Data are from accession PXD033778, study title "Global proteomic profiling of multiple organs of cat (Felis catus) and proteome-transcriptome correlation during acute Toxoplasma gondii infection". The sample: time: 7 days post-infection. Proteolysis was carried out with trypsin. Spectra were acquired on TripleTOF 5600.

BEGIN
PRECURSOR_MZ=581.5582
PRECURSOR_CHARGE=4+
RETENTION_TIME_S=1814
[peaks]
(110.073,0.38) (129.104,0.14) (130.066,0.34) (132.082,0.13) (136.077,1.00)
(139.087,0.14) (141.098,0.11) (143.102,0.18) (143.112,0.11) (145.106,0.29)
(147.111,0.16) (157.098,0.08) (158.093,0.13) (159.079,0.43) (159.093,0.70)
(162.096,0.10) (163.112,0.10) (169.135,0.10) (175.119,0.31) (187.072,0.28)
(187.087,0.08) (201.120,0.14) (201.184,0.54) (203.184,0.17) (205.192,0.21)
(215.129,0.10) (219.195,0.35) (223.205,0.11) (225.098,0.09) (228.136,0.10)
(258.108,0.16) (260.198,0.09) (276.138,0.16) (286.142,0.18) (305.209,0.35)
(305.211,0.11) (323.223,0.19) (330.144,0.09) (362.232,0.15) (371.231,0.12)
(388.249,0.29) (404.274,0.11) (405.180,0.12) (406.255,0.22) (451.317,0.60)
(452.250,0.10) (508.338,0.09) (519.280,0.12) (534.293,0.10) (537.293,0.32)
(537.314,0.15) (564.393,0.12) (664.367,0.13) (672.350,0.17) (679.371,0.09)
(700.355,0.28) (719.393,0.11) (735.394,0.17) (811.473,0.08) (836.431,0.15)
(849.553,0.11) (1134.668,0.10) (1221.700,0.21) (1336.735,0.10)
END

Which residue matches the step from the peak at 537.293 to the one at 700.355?
The gap is 163.062, which matches tyrosine (Y), residue mass 163.063.

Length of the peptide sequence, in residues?
Residues: 14.

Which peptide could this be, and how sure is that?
{"(itraq8)-TMYWTDSGLDK(itraq8)IER": "very strong"}

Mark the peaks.
- y1, 175.119
- y4, 849.553
- y7, 1134.668
- y8, 1221.700
- y9, 1336.735
- y10^2+, 719.393
- b1, 406.255
- b2, 537.293
- b3, 700.355
- y1-NH3, 158.093
- b2-H2O, 519.280
- a3, 672.350
- imm Y, 136.077
- imm W, 159.093
- cleaved tag, 305.209

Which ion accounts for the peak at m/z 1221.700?
m/z 1221.700 is labelled y8, which refers to the last 8 residues (SGLDKIER), charge 1+.

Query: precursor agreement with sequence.
Theoretical m/z 581.5608; mass error -4.4 ppm.